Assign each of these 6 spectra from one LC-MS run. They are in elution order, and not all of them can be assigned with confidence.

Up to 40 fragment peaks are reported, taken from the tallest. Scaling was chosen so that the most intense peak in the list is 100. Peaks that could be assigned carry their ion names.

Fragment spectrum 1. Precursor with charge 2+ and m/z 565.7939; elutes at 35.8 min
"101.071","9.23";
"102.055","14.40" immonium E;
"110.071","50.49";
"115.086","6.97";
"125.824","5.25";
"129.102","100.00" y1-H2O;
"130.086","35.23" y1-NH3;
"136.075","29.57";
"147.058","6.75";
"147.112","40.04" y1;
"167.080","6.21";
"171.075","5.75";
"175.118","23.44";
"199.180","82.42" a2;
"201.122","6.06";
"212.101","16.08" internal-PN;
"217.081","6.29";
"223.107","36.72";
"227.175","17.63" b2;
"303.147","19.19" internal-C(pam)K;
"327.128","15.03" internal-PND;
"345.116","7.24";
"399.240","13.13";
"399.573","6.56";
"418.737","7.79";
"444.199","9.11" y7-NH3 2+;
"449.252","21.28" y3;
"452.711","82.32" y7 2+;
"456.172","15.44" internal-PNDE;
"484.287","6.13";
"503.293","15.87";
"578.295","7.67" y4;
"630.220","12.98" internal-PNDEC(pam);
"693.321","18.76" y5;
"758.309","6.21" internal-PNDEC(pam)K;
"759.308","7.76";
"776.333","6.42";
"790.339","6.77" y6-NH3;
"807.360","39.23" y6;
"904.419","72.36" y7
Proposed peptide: ILPNDEC(pam)KK 70%; or anything else 30%
Neutral mass: 1129.573 Da

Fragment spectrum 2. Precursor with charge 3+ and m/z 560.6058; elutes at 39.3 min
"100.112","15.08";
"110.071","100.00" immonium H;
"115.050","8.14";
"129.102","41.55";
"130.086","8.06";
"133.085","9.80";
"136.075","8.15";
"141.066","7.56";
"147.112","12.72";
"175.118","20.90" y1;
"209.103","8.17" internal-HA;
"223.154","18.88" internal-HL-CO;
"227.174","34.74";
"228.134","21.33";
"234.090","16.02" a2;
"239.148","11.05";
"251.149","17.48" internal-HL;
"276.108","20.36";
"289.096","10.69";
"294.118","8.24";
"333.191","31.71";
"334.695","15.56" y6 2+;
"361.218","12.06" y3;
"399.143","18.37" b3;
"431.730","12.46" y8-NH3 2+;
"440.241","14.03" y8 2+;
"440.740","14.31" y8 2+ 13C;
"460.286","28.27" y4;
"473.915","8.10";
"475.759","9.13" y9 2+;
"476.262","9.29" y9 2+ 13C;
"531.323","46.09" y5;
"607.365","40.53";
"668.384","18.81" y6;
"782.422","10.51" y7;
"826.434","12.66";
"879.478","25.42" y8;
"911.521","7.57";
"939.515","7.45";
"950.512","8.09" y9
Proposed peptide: SC(pam)HLAM(ox)APNHAVVSR 70%; or anything else 30%
Neutral mass: 1678.796 Da

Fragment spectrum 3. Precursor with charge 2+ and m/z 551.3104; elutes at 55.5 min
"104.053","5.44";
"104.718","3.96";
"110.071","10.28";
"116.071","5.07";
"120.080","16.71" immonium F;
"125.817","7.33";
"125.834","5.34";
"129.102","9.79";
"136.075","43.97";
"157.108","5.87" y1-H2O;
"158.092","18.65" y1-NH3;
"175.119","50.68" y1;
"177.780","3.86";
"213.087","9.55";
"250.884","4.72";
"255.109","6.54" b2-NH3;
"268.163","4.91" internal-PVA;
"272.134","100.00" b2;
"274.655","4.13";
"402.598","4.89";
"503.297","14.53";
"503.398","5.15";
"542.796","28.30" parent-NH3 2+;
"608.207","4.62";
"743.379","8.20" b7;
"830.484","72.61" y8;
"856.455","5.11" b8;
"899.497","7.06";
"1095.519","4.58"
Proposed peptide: RN(deam)GFPVALAR 35%; or anything else 65%
Neutral mass: 1100.606 Da

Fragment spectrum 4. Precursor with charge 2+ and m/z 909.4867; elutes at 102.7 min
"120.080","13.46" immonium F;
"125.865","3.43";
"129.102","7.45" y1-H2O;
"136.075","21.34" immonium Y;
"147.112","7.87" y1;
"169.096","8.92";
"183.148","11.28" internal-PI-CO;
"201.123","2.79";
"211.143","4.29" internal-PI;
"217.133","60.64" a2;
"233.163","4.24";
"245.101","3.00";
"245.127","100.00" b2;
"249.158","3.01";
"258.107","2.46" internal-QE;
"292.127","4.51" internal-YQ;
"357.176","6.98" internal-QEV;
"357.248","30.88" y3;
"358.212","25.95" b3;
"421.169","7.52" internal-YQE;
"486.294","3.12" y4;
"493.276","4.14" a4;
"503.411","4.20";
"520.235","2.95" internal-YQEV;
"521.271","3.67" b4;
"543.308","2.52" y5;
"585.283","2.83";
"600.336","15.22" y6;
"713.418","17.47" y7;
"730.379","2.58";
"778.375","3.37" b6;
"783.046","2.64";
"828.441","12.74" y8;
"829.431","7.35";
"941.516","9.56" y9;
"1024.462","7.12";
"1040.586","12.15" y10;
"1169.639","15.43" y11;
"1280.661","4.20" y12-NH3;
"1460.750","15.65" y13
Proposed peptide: PFIYQEVIDLGGEPIK 99%
Mods: none
Explained intensity: 89%
Bonds covered: 13 of 15
Neutral mass: 1816.959 Da
Order not shown by the fragments: P1-F2, P14-I15

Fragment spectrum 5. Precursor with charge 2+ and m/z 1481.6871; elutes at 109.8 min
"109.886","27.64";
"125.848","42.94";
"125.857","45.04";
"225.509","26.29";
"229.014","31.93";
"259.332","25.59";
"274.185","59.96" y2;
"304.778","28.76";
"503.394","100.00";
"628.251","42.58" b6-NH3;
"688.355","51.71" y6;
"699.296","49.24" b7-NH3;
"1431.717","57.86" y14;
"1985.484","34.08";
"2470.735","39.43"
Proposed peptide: QLGCGWAMSAPGNAWFGQGSGPIALDDVR picked at isotope +1 60%; or anything else 40%
Neutral mass: 2961.360 Da (M+1 peak)

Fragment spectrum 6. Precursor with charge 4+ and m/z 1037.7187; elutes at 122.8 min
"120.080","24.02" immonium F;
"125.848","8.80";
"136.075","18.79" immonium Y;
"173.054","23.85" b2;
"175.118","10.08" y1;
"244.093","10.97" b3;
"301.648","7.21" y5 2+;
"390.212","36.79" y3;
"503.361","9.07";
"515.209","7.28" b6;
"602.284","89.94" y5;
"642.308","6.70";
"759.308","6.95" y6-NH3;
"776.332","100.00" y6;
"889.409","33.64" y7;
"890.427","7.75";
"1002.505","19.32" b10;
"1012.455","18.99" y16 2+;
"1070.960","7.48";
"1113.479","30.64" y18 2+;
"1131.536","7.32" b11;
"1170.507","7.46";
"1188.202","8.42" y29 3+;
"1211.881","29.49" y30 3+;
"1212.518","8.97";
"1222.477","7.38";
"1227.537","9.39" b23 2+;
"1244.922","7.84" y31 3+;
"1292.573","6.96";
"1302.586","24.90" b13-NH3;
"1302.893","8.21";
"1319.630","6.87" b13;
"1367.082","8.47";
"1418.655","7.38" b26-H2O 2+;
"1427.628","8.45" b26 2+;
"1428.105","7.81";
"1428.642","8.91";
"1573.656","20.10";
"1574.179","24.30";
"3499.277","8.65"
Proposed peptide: DGAGDVAFIRESTVFEDLSDEAERDEYELLC(pam)PDNTR 40%; or anything else 60%
Neutral mass: 4146.846 Da

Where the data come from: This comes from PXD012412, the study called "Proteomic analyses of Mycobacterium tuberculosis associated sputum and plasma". The study's record names Mycobacterium tuberculosis and Homo sapiens. Proteomic survey of sputum and blood plasma from people with active tuberculosis, latent tuberculosis and healthy individuals, aiming to find biomarkers that distinguish infection outcomes. Experimental condition: extract: FASP tryptic digest. The proteins were cleaved with trypsin. The peptide ions were fragmented by HCD; the mass spectrometer was Q Exactive.